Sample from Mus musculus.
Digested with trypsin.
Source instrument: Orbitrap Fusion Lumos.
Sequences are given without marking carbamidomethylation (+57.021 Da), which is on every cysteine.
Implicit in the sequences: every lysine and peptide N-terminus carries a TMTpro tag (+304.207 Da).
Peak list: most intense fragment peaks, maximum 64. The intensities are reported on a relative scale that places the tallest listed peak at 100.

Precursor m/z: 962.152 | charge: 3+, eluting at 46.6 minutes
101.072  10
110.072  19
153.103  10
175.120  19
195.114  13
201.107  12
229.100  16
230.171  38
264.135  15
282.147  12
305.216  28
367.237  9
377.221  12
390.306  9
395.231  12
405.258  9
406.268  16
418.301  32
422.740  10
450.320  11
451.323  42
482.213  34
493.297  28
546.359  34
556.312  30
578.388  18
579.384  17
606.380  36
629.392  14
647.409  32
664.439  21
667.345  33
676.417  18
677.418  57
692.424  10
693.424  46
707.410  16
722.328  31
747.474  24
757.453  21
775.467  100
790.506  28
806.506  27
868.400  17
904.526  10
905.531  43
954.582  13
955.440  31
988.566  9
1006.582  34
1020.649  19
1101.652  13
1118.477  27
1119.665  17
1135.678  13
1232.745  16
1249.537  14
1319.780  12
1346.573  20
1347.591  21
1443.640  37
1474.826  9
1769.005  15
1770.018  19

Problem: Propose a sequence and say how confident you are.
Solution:
1) LQTQPPSLSGQPPMYSGTLDCFR	0.99

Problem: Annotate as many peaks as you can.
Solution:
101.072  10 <imm. Q>
110.072  19 <?>
153.103  10 <?>
175.120  19 <y1>
195.114  13 <?>
201.107  12 <?>
229.100  16 <?>
230.171  38 <?>
264.135  15 <internal PPS-H2O>
282.147  12 <internal PPS>
305.216  28 <whole tag>
367.237  9 <?>
377.221  12 <?>
390.306  9 <a1>
395.231  12 <internal PPSL>
405.258  9 <?>
406.268  16 <?>
418.301  32 <b1>
422.740  10 <?>
450.320  11 <?>
451.323  42 <?>
482.213  34 <y3>
493.297  28 <?>
546.359  34 <b2>
556.312  30 <?>
578.388  18 <?>
579.384  17 <?>
606.380  36 <?>
629.392  14 <b3-H2O>
647.409  32 <b3>
664.439  21 <?>
667.345  33 <?>
676.417  18 <?>
677.418  57 <?>
692.424  10 <?>
693.424  46 <?>
707.410  16 <?>
722.328  31 <y12(2+)>
747.474  24 <a4>
757.453  21 <b4-H2O>
775.467  100 <b4>
790.506  28 <?>
806.506  27 <?>
868.400  17 <y7>
904.526  10 <?>
905.531  43 <?>
954.582  13 <?>
955.440  31 <y8>
988.566  9 <?>
1006.582  34 <?>
1020.649  19 <?>
1101.652  13 <?>
1118.477  27 <?>
1119.665  17 <?>
1135.678  13 <?>
1232.745  16 <?>
1249.537  14 <y10>
1319.780  12 <?>
1346.573  20 <y11>
1347.591  21 <?>
1443.640  37 <y12>
1474.826  9 <?>
1769.005  15 <?>
1770.018  19 <?>
Probably mixed in: TISALDLAPEVGK, charge 2, m/z 961.58; its peaks: y1 at 451.323 | b3 at 606.380 | b4 at 677.418 | b5 at 790.506 | b6 at 905.531